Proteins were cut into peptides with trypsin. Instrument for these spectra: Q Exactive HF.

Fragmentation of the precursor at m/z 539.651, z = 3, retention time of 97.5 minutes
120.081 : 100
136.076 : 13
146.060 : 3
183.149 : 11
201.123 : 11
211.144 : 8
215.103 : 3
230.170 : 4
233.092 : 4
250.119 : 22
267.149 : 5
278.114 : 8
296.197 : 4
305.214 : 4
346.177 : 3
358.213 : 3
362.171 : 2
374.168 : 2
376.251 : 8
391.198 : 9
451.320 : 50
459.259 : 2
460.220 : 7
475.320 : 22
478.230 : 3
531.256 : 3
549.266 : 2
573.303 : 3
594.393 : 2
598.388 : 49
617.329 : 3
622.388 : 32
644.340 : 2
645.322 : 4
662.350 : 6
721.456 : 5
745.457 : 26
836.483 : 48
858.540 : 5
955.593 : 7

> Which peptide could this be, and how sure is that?
1. NYLSLAPLFFK(tmtpro) (almost certain, 99%)

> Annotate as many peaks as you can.
120.08  Imm-F
136.08  Imm-Y
183.15  int PL-CO
201.12  int LS
211.14  int PL
250.12  a2
278.11  b2
305.21  intact tag
358.21  int PLF
374.17  b3-NH3
391.20  b3
451.32  y1
460.22  b4-H2O
478.23  b4
573.30  b5-H2O
598.39  y2
644.34  b6-H2O
645.32  b6-NH3
662.35  b6
745.46  y3
858.54  y4
955.59  y5

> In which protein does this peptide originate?
AP-3 complex subunit delta-1 (Ap3d1, F7F0K5), residues 217 to 227.

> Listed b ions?
b2, b3, b4 and b6.

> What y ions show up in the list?
y1, y2, y3, y4 and y5.